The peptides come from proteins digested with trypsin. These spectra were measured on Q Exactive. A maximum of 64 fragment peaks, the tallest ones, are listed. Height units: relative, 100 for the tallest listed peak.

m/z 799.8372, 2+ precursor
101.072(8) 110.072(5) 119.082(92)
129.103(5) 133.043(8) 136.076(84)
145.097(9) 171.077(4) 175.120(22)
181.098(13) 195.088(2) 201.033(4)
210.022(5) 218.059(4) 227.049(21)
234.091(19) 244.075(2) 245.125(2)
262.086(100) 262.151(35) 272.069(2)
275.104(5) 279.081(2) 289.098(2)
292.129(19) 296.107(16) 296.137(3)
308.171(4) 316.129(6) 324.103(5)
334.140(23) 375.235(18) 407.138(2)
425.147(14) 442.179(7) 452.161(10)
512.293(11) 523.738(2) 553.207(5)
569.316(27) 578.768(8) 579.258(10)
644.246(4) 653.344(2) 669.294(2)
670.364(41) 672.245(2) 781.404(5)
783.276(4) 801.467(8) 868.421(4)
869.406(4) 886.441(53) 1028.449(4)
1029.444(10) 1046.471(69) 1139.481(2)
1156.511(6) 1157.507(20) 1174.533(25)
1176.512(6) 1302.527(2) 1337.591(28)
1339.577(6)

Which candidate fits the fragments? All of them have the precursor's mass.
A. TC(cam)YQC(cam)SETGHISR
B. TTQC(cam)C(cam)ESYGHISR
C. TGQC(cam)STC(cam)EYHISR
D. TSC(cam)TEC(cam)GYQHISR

TC(cam)YQC(cam)SETGHISR, candidate A.

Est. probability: 99%
Peak identities:
* 175.120 = y1 +R
* 262.151 = y2 +S
* 375.235 = y3 +I
* 512.293 = y4 +H
* 569.316 = y5 +G
* 670.364 = y6 +T
* 886.441 = y8 +SE
* 1046.471 = y9 +C(cam)
* 523.738 = y9++
* 1174.533 = y10 +Q
* 1337.591 = y11 +Y
* 669.294 = y11++
* 262.086 = b2 +TC(cam)
* 425.147 = b3 +Y
* 553.207 = b4 +Q
* 245.125 = y2-NH3
* 653.344 = y6-NH3
* 868.421 = y8-H2O
* 869.406 = y8-NH3
* 1028.449 = y9-H2O
* 1029.444 = y9-NH3
* 1156.511 = y10-H2O
* 1157.507 = y10-NH3
* 578.768 = y10-H2O++
* 579.258 = y10-NH3++
* 244.075 = b2-H2O
* 407.138 = b3-H2O
* 234.091 = a2
* 195.088 = internal GH
* 289.098 = internal QC(cam)
* 292.129 = internal YQ
* 296.107 = internal C(cam)Y-CO
* 296.137 = internal TGH
* 308.171 = internal GHI
* 324.103 = internal C(cam)Y
* 452.161 = internal C(cam)YQ
* 101.072 = immonium Q
* 110.072 = immonium H
* 133.043 = immonium C(cam)
* 136.076 = immonium Y